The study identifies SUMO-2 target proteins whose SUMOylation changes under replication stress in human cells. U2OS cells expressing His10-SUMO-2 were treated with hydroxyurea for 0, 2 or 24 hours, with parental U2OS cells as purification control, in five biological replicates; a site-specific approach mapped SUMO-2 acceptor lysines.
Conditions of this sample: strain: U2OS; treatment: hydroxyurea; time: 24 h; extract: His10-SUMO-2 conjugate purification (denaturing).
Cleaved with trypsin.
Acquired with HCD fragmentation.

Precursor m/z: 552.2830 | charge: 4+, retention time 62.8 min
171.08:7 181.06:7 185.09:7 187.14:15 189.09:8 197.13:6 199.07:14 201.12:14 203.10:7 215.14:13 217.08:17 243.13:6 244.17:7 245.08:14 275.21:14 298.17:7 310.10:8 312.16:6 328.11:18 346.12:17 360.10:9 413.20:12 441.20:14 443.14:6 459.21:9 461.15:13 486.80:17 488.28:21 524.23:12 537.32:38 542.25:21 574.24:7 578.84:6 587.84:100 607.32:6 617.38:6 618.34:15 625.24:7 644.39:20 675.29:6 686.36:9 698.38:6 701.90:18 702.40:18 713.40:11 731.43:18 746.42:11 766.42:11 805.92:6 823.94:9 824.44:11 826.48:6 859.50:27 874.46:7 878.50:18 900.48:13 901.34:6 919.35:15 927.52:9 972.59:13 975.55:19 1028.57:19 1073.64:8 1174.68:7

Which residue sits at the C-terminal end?
K, that is, lysine.

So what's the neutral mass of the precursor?
Evaluating 4 × (m/z − 1.00728) gives 2205.103 Da.

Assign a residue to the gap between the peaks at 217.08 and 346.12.
The gap amounts to 129.04; the matching residue is glutamate (E) at residue mass 129.04.

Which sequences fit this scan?
1. ESELTDEDITTILERGEKK 99%

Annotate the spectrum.
185.09  int(TT-H2O)
187.14  int(LT-CO)
189.09  a2
197.13  int(LT-H2O)
199.07  b2-H2O
203.10  int(TT)
215.14  int(LT)
217.08  b2
243.13  int(EL)
245.08  int(DE)
275.21  y2
328.11  b3-H2O
346.12  b3
360.10  int(DED)
441.20  b4-H2O
459.21  b4
461.15  int(TDED)
486.80  y8 2+
537.32  y9 2+
542.25  b5-H2O
578.84  y10-H2O 2+
587.84  y10 2+
617.38  y5
644.39  y11 2+
675.29  b6
701.90  y12 2+
702.40  y12 2+ 13C
746.42  y6
766.42  y13 2+
823.94  y14 2+
824.44  y14 2+ 13C
859.50  y7
874.46  y15 2+
901.34  b8-H2O
919.35  b8
972.59  y8
1073.64  y9
1174.68  y10

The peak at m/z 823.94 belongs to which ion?
The peak at m/z 823.94 is assigned to y14 2+, which represents the last 14 residues (DEDITTILERGEKK), charge 2+.

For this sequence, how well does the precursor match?
A theoretical m/z of 552.2826 puts the error at +0.8 ppm.

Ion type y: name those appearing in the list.
y2, y5, y6, y7, y8, y9, y10, y11, y12, y13, y14 and y15.

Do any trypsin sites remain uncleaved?
2, namely after R15 and K18.